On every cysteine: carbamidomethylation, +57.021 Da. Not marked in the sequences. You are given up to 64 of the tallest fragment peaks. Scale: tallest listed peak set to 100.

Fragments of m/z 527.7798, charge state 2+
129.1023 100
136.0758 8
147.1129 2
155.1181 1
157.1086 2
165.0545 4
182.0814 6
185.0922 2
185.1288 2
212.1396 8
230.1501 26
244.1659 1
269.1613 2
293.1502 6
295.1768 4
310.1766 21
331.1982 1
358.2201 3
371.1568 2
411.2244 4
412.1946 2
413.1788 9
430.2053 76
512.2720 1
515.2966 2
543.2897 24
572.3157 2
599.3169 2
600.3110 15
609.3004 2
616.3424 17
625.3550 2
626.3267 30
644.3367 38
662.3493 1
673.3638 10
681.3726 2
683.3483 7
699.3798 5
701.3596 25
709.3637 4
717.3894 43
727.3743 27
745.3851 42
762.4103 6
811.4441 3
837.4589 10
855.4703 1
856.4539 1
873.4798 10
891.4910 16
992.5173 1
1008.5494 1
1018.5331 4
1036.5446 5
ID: RTGDITTKY
Posterior probability: 99%
Formula: C45H75N13O16
Theoretical neutral mass: 1053.5455 Da
Precursor mass error: -0.4 ppm
Bond coverage: 5 of 8
From protein: Propionyl-CoA carboxylase alpha chain, mitochondrial (pcca-1, Q19842)
Residues: 481-489
Protein's organism: Caenorhabditis elegans
Order taken from the database: R1-D4
Peak labels:
182.08	y1
310.18	y2
411.22	y3
512.27	y4
625.36	y5
430.21	b4
543.29	b5
644.34	b6
745.39	b7
873.48	b8
293.15	y2-NH3
412.19	b4-H2O
413.18	b4-NH3
626.33	b6-H2O
727.37	b7-H2O
855.47	b8-H2O
856.45	b8-NH3
515.30	a5
616.34	a6
717.39	a7
212.14	internal TK-H2O
230.15	internal TK
331.20	internal TTK
136.08	immonium Y

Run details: The sample originates from Caenorhabditis elegans. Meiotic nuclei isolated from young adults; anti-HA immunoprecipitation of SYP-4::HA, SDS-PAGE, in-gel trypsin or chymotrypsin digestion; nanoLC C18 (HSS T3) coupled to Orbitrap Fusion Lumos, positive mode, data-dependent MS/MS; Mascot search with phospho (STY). Experimental condition: strain: syp-4::ha(ie29); gfp::cosa-1(meIs8); genotype: HA-tagged SYP-4, GFP-tagged COSA-1; material: meiotic nuclei from germline; time: young adult (48 hours after L1); medium: peptone-enriched nematode growth medium with E. coli OP50; treatment: bait: anti-HA antibody (SYP-4::HA); extract: anti-HA immunoprecipitation, in-gel digestion. The digesting enzyme was chymotrypsin.